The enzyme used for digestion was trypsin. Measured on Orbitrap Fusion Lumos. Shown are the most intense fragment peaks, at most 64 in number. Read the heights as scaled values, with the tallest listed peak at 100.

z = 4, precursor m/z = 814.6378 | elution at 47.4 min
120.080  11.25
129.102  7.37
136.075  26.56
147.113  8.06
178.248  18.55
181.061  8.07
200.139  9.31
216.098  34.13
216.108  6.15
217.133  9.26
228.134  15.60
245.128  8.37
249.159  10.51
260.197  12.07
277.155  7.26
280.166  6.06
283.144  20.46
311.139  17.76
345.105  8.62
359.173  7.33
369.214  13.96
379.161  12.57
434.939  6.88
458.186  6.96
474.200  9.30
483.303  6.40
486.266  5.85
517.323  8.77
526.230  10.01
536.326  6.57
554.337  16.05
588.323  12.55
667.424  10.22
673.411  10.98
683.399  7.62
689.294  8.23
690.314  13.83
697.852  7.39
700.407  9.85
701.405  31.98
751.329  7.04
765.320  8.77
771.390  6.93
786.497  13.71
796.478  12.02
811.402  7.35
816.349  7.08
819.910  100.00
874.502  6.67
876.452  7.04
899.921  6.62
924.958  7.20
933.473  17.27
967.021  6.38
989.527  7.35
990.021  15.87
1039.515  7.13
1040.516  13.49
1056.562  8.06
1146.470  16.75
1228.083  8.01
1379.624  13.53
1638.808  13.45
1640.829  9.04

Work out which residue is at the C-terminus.
Lysine, symbol K.

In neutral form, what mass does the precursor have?
3254.522 Da. Working: subtract the proton mass 1.00728 from the m/z, then multiply by 4.

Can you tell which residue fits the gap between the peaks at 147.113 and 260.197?
Subtraction gives 113.084, which matches the residue mass of leucine or isoleucine (L/I) (113.084).

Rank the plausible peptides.
SQYFYIDNDMINIPFNYQDKKNEDIK
Conf.: very high

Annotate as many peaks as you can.
120.080 F immonium, 129.102 y1-H2O, 136.075 Y immonium, 147.113 y1, 200.139 int(IN-CO), 216.098 b2, 217.133 int(PF-CO), 228.134 int(IN), 245.128 int(PF), 249.159 int(YI-CO), 260.197 y2, 277.155 int(YI), 283.144 int(YF-CO), 311.139 int(YF), 345.105 int(DND), 359.173 int(MIN), 379.161 b3, 458.186 int(IDND), 474.200 int(YFY), 486.266 y8-H2O(2+), 526.230 b4, 689.294 b5, 697.852 y11(2+), 765.320 int(PFNYQD), 771.390 y12(2+), 811.402 y13-NH3(2+), 819.910 y13(2+), 874.502 y7, 876.452 y14(2+), 924.958 y15-NH3(2+), 933.473 y15(2+), 989.527 y8, 990.021 y16(2+), 1146.470 b9, 1638.808 y13